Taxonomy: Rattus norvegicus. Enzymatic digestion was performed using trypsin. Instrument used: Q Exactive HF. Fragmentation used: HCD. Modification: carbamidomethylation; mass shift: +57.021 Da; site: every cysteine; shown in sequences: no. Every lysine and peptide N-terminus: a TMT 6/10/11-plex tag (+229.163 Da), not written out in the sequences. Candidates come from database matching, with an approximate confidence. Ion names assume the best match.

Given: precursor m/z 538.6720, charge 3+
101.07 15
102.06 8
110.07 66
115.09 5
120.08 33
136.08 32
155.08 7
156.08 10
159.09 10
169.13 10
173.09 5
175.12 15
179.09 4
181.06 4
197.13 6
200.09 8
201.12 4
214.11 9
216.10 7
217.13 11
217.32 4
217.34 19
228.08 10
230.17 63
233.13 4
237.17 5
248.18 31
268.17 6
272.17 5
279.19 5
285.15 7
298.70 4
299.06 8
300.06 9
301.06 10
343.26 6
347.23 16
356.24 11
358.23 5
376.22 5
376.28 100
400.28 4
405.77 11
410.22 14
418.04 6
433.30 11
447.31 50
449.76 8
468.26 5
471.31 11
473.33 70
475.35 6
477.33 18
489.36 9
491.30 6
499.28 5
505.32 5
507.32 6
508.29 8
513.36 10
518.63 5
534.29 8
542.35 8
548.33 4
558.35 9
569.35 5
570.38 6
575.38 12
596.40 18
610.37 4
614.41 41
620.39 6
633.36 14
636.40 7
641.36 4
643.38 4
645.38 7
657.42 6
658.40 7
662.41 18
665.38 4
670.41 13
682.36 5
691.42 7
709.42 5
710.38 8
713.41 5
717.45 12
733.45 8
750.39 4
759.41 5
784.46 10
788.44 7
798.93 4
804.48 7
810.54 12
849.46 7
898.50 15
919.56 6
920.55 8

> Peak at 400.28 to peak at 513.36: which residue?
A residue mass of 113.08, that of leucine or isoleucine (L/I), matches the observed gap of 113.08.

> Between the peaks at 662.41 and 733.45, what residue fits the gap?
The gap is 71.04, which matches alanine (A), residue mass 71.04.

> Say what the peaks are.
101.07 -> imm. Q, 230.17 -> tag ion, 268.17 -> internal PVA, 376.28 -> y(1), 400.28 -> b(2), 447.31 -> y(2), 513.36 -> b(3), 558.35 -> y(3)-NH3, 575.38 -> y(3), 596.40 -> b(4)-H2O, 614.41 -> b(4), 645.38 -> y(4)-NH3, 662.41 -> y(4), 733.45 -> y(5), 804.48 -> y(6), 810.54 -> b(6)

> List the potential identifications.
{"AVLTPVAASQAK": 0.99}

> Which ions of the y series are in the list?
y1, y2, y3, y4, y5 and y6.

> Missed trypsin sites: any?
Missed cleavages: none.